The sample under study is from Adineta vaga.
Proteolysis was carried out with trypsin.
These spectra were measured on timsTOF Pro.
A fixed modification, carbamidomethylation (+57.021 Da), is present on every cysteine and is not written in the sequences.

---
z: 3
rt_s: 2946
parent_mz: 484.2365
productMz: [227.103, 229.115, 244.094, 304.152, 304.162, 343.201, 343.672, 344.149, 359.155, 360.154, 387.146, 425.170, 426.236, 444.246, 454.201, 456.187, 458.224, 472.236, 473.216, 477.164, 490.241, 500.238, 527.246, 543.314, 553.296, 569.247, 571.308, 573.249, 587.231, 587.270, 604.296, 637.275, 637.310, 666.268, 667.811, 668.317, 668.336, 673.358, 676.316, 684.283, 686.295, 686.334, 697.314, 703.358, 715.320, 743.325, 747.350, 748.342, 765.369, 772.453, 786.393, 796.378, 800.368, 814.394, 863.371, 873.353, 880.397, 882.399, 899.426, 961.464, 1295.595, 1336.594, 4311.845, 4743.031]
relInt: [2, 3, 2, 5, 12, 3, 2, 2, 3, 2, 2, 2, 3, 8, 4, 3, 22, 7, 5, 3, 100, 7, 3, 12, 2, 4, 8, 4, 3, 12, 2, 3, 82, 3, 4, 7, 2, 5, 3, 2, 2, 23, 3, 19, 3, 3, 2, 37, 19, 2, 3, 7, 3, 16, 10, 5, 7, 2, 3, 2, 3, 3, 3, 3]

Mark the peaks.
304.16 is y2 | 490.24 is y3 | 637.31 is y4 | 765.37 is y5 | 880.40 is y6 | 676.32 is y10²⁺ | 343.20 is b3 | 458.22 is b4 | 571.31 is b5 | 686.33 is b6 | 343.67 is b6²⁺ | 814.39 is b7 | 961.46 is b8 | 473.22 is y3-NH3 | 747.35 is y5-H2O | 748.34 is y5-NH3 | 863.37 is y6-NH3 | 667.81 is y10-NH3²⁺ | 553.30 is b5-H2O | 796.38 is b7-H2O | 543.31 is a5 | 244.09 is internal DQ | 359.16 is internal KDD

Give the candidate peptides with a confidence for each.
VKDDIDQFWER - 99%

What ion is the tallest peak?
The identity of the m/z 490.241 peak is y3: the last 3 residues (WER), charge 1+.

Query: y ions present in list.
y2, y3, y4, y5, y6 and y10.